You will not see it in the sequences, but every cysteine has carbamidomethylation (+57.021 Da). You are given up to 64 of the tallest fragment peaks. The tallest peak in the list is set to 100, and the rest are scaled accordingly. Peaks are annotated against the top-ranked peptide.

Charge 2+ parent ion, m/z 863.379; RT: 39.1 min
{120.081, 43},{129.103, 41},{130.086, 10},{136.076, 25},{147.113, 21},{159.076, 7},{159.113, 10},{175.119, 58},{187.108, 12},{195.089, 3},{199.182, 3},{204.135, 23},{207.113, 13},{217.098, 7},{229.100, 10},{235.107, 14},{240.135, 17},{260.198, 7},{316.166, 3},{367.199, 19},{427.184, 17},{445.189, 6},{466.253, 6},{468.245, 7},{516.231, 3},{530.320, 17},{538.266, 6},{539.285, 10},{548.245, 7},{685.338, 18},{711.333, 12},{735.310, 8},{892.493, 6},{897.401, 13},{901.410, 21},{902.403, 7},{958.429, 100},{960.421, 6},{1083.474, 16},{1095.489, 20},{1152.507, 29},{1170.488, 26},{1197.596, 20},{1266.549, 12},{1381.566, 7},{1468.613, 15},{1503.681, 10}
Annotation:
y1 +R 175.119
y4 +SFE 538.266
y5 +F 685.338
y7 +SE 901.410
y8 +G 958.429
y9 +H 1095.489
y9 2+ 548.245
y10 +G 1152.507
y11 +N 1266.549
y12 +D 1381.566
y13 +S 1468.613
b2 +AS 159.076
b3-H2O 240.135
b12-H2O 1170.488
int(SV-CO) 159.113
int(SV) 187.108
int(GH) 195.089
int(FS-CO) 207.113
int(FS-H2O) 217.098
int(FS) 235.107
F immonium 120.081
Ranking:
1. ASVSDNGHGSEFSFER, very high
Calculated monoisotopic mass: 1724.7390 Da; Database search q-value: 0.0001; Observed mass: 1724.743 Da

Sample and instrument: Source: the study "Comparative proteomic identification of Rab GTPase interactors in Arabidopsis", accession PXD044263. Sample: Arabidopsis thaliana. The sample: strain: Col-0; material: roots; treatment: naphthyl acetic acid; dose: 5 µM; time: 3 days after treatment (17 days growth); medium: 0.3x Murashige and Skoog, 1% sucrose, liquid; extract: anti-GFP co-immunoprecipitation of crosslinked microsomes. The protease here was trypsin. Measurements were performed with Q Exactive as the instrument.